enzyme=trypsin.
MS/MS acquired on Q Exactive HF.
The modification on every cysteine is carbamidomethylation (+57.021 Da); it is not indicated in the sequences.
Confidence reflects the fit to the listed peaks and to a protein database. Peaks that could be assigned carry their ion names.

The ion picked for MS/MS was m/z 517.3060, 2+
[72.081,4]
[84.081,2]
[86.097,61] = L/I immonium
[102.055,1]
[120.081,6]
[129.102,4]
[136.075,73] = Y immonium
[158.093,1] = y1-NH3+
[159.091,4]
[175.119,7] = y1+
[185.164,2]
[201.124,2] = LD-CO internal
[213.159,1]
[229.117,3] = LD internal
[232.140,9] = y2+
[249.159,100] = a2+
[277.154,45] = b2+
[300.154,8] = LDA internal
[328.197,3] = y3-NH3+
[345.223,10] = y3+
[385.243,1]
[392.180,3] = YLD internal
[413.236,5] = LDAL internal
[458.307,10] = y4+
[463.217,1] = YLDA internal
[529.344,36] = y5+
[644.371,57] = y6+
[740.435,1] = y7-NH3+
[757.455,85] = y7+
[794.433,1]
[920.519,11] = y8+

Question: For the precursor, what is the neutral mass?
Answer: Evaluating 2 × (m/z − 1.00728) gives 1032.597 Da.

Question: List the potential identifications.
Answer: LYLDALIGR, almost certain, 99%

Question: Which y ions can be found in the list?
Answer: y1, y2, y3, y4, y5, y6, y7 and y8.

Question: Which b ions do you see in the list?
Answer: b2.

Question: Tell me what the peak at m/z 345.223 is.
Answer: m/z 345.223 is assigned as y3+, that is, the last 3 residues (IGR), charge 1+.

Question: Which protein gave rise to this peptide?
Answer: non-specific serine/threonine protein kinase (A0A7M7T6N7), residues 6620 to 6628 (shared; other genes: 9).